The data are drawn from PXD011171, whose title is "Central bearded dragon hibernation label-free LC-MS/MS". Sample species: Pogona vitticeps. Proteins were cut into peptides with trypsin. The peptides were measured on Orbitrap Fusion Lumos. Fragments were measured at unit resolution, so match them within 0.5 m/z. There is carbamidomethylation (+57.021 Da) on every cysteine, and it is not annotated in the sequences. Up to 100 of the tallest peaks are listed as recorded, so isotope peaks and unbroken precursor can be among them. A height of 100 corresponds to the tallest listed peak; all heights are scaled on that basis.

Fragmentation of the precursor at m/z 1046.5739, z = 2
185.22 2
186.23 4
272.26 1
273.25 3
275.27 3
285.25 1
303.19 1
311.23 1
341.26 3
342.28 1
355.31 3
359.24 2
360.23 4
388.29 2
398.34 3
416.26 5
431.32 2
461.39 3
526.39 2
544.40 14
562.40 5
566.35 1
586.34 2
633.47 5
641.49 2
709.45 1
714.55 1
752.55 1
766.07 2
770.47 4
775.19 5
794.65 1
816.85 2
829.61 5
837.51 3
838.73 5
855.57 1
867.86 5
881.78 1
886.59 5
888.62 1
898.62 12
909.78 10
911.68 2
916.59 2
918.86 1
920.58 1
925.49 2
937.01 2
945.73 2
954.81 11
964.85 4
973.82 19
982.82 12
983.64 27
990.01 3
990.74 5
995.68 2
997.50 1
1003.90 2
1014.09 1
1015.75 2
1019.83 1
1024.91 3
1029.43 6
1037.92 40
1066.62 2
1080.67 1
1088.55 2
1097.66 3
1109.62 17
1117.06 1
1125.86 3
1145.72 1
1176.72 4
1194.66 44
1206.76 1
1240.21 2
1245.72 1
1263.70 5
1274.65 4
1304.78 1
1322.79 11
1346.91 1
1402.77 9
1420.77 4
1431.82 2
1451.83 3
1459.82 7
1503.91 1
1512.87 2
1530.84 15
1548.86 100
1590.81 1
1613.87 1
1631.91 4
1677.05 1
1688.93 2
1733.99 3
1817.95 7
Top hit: IASSGKPEKPNPGPVATGEKK [99%]
Mods: none
Theoretical neutral mass: 2091.1324 Da
Precursor error: +0.4 ppm
Explained intensity: 74%
Bonds covered: 18 of 20
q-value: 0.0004
Precursor neutral mass: 2091.133 Da
Residues the ladder does not order: P14-V15
Annotation: 185.22 b2 | 275.27 y2 | 341.26 b4-H2O | 359.24 b4 | 388.29 a5 | 398.34 b5-H2O | 416.26 b5 | 461.39 y4 | 544.40 b6 | 562.40 y5 | 633.47 y6 | 770.47 b8 | 775.19 y15++ | 829.61 y8 | 886.59 y9 | 898.62 b9 | 909.78 b19++ | 954.81 y19++ | 973.82 b20++ | 983.64 y10 | 990.01 y20++ | 1037.92 precursor-H2O++ | 1097.66 y11 | 1109.62 b11 | 1176.72 y12-H2O | 1194.66 y12 | 1263.70 b13 | 1322.79 y13 | 1451.83 y14 | 1459.82 b15 | 1530.84 b16 | 1548.86 y15 | 1631.91 b17 | 1688.93 b18 | 1733.99 y17 | 1817.95 b19